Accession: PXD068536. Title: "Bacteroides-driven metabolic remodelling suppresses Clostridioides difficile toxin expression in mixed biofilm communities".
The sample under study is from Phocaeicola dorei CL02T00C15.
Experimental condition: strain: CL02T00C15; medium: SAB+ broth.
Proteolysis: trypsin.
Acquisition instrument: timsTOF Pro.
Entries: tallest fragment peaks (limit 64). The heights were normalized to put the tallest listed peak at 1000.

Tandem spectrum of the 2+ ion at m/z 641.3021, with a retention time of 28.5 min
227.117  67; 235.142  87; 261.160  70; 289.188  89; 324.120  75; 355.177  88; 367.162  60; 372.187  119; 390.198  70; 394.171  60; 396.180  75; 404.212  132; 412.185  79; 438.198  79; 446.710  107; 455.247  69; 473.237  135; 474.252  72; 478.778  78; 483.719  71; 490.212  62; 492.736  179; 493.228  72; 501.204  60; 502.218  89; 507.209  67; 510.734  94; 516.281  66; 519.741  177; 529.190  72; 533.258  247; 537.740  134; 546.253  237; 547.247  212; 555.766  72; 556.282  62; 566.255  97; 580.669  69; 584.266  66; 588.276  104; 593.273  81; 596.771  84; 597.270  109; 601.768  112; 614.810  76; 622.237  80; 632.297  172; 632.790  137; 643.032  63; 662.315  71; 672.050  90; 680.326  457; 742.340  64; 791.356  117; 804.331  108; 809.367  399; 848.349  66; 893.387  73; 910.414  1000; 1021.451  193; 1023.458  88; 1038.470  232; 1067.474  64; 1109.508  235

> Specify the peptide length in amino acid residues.
It contains 12 residues.

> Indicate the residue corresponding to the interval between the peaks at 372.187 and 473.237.
Subtraction gives 101.050, which matches the residue mass of threonine (T) (101.048).

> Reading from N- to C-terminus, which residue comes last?
Lysine, K.

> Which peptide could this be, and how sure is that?
ATAQTEFEDAAK
Match confidence: 99%

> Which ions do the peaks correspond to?
mz,ion
289.188,y_3
372.187,b_4
396.180,y_7-H2O++
404.212,y_4
446.710,y_8-H2O++
473.237,b_5
507.209,internal TEFE
510.734,y_9-H2O++
519.741,y_9++
533.258,y_5
546.253,y_10-H2O++
584.266,b_6-H2O
596.771,y_11-H2O++
597.270,y_11-NH3++
632.297,prec-H2O++
632.790,prec-NH3++
662.315,y_6-H2O
680.326,y_6
791.356,y_7-H2O
809.367,y_7
893.387,y_8-NH3
910.414,y_8
1021.451,y_9-NH3
1038.470,y_9
1109.508,y_10

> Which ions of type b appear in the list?
b4 and b5.